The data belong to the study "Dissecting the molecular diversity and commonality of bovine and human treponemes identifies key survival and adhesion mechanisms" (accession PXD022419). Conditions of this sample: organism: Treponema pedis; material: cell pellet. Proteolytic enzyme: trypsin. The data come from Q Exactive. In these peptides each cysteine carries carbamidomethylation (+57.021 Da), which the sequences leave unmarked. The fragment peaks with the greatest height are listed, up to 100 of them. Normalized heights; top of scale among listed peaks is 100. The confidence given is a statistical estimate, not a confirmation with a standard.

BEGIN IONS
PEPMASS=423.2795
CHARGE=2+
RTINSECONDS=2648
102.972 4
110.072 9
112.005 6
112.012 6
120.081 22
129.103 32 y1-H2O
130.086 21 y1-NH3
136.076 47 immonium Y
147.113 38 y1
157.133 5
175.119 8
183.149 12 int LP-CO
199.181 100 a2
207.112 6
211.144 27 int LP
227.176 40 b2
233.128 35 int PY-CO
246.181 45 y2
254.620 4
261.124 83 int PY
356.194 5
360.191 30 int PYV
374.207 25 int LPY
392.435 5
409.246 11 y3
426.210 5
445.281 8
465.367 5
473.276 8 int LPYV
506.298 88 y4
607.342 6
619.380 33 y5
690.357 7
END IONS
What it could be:
#1 IILPYVK: firm, 99%
PTMs: none
Precursor error: +2.6 ppm
Share of listed intensity explained: 86%
Bonds covered: 5 of 6
Observed mass: 844.544 Da